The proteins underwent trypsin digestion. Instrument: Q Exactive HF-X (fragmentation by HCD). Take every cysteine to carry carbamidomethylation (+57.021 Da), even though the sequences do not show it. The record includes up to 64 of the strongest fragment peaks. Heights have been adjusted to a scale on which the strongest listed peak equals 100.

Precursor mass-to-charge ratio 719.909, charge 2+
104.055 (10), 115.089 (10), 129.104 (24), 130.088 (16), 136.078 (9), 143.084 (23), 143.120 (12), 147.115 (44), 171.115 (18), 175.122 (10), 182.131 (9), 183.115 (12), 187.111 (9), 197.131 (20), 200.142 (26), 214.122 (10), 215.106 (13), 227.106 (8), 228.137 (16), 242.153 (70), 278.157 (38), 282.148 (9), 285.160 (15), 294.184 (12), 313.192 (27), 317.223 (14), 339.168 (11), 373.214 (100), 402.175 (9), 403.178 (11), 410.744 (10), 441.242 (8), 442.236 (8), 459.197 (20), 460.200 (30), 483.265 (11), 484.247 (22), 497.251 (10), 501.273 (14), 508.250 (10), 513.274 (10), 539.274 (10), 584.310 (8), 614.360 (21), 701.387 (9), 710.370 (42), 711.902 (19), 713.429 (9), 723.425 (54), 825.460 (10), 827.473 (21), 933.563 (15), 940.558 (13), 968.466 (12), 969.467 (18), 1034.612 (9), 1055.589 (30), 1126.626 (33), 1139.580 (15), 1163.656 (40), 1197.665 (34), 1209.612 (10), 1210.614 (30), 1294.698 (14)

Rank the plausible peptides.
AAVAADLNVLQPEK, near certain, 99%

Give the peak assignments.
y1 = 147.115 | y3 = 373.214 | y4 = 501.273 | y5 = 614.360 | y6 = 713.429 | y7 = 827.473 | y8 = 940.558 | y9 = 1055.589 | y10 = 1126.626 | y11 = 1197.665 | b2 = 143.084 | b3 = 242.153 | b4 = 313.192 | b9 = 825.460 | b12 = 1163.656 | y1-H2O = 129.104 | y1-NH3 = 130.088 | y4-H2O = 483.265 | y4-NH3 = 484.247 | a2 = 115.089 | int AV-CO = 143.120 | int AV = 171.115 | int LN-CO = 200.142 | int NV = 214.122 | int PE = 227.106 | int LN = 228.137 | int DLNV = 442.236